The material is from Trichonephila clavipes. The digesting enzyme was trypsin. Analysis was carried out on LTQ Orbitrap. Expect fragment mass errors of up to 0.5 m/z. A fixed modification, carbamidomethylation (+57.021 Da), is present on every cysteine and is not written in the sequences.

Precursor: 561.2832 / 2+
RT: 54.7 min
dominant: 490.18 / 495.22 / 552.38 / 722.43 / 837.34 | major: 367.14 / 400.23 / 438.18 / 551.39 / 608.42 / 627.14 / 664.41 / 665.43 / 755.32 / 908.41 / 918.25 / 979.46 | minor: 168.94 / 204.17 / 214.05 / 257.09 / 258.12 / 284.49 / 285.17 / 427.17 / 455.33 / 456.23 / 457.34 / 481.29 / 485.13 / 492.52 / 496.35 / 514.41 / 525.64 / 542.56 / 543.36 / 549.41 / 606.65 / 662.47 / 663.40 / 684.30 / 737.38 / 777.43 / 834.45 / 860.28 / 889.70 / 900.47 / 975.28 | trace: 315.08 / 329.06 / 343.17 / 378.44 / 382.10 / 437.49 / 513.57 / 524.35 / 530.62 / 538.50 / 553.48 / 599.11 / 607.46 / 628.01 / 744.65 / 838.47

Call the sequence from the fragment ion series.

Precursor m/z = 561.2832, charge = 2+, neutral mass = 1120.552 Da.

y series read C-terminus first; origin at water plus a proton (19.018):
y2 204.17: +185.15 = a mass that would fit A + N, or G + K/Q
y3 367.14: +162.97 = Y
y4 438.18: +71.04 = A
y5 495.22: +57.04 = G
y6 608.42: +113.20 = L/I
y7 665.43: +57.01 = G
y8 722.43: +57.00 = G
y9 837.34: +114.91 = D
y10 908.41: +71.07 = A
y11 979.46: +71.05 = A
From the end of the y ladder to the whole peptide (MH+): 142.10 = tentatively A + A

b series, N-terminal end first, starting from the mass of a proton (1.007):
b 214.05: +213.04 = a mass that would fit G + R, or N + V
b 285.17: +71.12 = A
b 400.23: +115.06 = D
b 457.34: +57.11 = G
b 627.14: +169.80 = a mass that would fit A + V, or G + L/I
b 684.30: +57.16 = G
b 755.32: +71.02 = A
b 918.25: +162.93 = Y
b 975.28: +57.03 = G
Delta mass, final b ion to full peptide (MH+ minus water): 128.27 = K/Q

Together the steps give <gap 142.10>AADGGLGAYG(K/Q), with each open stretch written as its mass. L stands for leucine or isoleucine, which have the same mass.

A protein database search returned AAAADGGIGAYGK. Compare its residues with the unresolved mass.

AA weighs 142.074, for the gap of 142.10.
Total: 1120.551 Da calculated, 1120.552 Da from the precursor.

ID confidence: high, 99%
Marked peaks:
y2	204.17
b3	214.05
a4	257.09
b4	285.17
y3	367.14
b5-H2O	382.10
b5	400.23
y4	438.18
b6	457.34
y11-H2O 2+	481.29
y11 2+	490.18
y5	495.22
y5 M+1	496.35
precursor-H2O 2+	552.38
y6	608.42
b8	627.14
b8 M+1	628.01
y7	665.43
b9	684.30
y8	722.43
b10-H2O	737.38
b10	755.32
y9	837.34
y9 M+1	838.47
b11-H2O	900.47
y10	908.41
b11	918.25
b12	975.28
y11	979.46